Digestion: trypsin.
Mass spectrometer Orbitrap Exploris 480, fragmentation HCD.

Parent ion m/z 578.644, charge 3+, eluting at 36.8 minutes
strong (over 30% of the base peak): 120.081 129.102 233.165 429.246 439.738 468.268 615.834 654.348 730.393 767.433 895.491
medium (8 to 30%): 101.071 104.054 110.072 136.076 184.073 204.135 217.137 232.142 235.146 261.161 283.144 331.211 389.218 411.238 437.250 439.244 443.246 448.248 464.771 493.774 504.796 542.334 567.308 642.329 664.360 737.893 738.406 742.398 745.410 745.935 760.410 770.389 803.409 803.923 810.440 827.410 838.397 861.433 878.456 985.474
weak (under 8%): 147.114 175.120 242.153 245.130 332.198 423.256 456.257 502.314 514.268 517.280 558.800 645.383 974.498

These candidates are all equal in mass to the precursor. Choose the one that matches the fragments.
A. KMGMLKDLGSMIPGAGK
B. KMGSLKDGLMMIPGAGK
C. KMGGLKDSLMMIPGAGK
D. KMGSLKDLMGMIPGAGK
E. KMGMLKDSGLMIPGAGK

(D)
For the b and y ions, the match counts are 9 for A, 11 for B, 8 for C, 14 for D and 7 for E.

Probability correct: 0.99
Labelled peaks: y(5) (429.246), y(1)-H2O (129.102), y(8) (730.393), y(9) (861.433), y(16)++ (803.409), y(15)++ (737.893), y(6) (542.334), b(8)++ (437.250), b(7) (760.410), b(7)-H2O (742.398), imm M (104.054), y(2) (204.135), y(1) (147.114), y(10) (974.498), b(5) (517.280), y(4) (332.198), b(6) (645.383)